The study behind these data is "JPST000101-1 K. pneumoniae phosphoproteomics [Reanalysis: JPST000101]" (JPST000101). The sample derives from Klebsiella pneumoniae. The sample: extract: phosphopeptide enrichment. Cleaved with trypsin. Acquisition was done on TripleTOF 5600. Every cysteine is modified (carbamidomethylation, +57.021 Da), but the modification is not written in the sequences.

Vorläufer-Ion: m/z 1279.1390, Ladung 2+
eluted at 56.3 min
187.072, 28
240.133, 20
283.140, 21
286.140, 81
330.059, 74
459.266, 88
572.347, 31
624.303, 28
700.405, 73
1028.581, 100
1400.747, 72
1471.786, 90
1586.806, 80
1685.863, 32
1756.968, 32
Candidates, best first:
1) GEVVNAACAVDAGSIDQTVQLGQVR - 90%
PTMs: only the fixed ones | Monoisotopic mass: 2556.2602 Da | Precursor error: +1.3 ppm | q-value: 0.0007
Fragment assignments: [(187.072, "b2+"), (286.140, "b3+"), (459.266, "y4+"), (572.347, "y5+"), (624.303, "b7-NH3+"), (700.405, "y6+"), (1028.581, "y9+"), (1400.747, "y13+"), (1471.786, "y14+"), (1586.806, "y15+"), (1685.863, "y16+")]